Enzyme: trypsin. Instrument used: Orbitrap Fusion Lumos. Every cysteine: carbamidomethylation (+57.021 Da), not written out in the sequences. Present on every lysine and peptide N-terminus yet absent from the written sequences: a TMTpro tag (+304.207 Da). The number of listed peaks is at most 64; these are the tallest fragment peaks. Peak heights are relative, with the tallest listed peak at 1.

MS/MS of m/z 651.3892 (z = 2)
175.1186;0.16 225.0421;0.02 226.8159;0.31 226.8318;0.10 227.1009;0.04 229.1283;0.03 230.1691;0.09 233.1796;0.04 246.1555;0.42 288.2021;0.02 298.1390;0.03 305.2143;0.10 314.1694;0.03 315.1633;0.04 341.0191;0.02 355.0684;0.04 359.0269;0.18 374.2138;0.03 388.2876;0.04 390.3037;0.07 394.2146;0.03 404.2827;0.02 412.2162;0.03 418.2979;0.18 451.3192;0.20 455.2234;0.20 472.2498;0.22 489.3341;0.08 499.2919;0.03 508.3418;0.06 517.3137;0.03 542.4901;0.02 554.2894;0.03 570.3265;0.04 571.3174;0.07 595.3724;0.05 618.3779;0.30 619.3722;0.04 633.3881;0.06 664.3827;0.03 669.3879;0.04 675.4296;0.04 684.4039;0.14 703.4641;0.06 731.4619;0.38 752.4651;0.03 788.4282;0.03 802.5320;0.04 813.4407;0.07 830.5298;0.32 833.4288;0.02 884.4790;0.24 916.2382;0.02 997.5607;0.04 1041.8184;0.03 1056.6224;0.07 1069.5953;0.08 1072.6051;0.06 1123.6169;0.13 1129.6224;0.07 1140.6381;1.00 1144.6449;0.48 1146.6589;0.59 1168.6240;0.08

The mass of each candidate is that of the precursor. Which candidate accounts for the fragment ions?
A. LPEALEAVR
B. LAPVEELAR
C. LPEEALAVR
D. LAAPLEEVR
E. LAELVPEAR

(E)
Matched b and y ions per candidate: 4 for A, 7 for B, 4 for C, 5 for D and 13 for E.

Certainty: almost certain, 99%
Explained peaks:
- y_2, 246.1555
- b_4, 731.4619
- b_5, 830.5298
- b_3, 618.3779
- y_8, 884.4790
- y_4, 472.2498
- y_4-NH3, 455.2234
- b_1, 418.2979
- y_1, 175.1186
- y_6, 684.4039
- cleaved tag, 305.2143
- b_2, 489.3341
- y_7, 813.4407
- y_5, 571.3174
- a_1, 390.3037
- b_7, 1056.6224
- a_4, 703.4641
- a_5, 802.5320
- y_2-NH3, 229.1283
- int. PEA, 298.1390
- int. AEL, 314.1694
- y_5-NH3, 554.2894